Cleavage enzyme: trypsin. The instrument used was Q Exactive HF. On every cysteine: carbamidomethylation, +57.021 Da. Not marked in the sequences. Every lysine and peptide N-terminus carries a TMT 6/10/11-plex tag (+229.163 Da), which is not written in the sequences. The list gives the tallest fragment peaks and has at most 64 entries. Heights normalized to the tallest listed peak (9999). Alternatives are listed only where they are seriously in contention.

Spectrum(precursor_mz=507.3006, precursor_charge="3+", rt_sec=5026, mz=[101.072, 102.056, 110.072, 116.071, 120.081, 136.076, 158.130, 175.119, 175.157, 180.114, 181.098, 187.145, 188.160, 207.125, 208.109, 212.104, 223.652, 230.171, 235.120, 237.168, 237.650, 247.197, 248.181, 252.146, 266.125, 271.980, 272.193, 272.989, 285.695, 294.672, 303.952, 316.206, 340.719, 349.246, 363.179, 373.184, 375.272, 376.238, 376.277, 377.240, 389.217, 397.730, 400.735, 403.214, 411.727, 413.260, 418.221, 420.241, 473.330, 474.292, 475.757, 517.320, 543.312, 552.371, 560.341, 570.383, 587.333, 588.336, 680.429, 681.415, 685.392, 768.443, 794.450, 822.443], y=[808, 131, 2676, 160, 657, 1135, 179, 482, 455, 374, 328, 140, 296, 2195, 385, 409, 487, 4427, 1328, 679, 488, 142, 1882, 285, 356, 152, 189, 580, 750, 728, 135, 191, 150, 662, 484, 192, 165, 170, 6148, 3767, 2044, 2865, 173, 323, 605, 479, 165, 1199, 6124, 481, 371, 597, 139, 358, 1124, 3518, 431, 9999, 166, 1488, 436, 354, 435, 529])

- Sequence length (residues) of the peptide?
  Residues: 9.

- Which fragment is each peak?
  376.277 y1 | 473.330 y2 | 237.168 y2²⁺ | 570.383 y3 | 285.695 y3²⁺ | 377.240 b1 | 474.292 b2 | 588.336 b3 | 685.392 b4 | 822.443 b5 | 411.727 b5²⁺ | 475.757 b6²⁺ | 552.371 y3-H2O | 680.429 y4-H2O | 681.415 y4-NH3 | 403.214 b5-NH3²⁺ | 349.246 a1 | 560.341 a3 | 794.450 a5 | 207.125 internal PH-CO | 212.104 internal PN | 235.120 internal PH | 266.125 internal HQ | 363.179 internal PHQ | 101.072 immonium Q | 110.072 immonium H | 120.081 immonium F | 230.171 cleaved tag

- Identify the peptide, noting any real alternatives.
  1. FPNPHQPPK 0.99

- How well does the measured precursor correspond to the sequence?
  With a calculated m/z of 507.2977, the error comes to +5.7 ppm.

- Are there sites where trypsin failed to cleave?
  No missed cleavages.

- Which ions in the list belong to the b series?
  b1, b2, b3, b4, b5 and b6.

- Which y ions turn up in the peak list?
  y1, y2 and y3.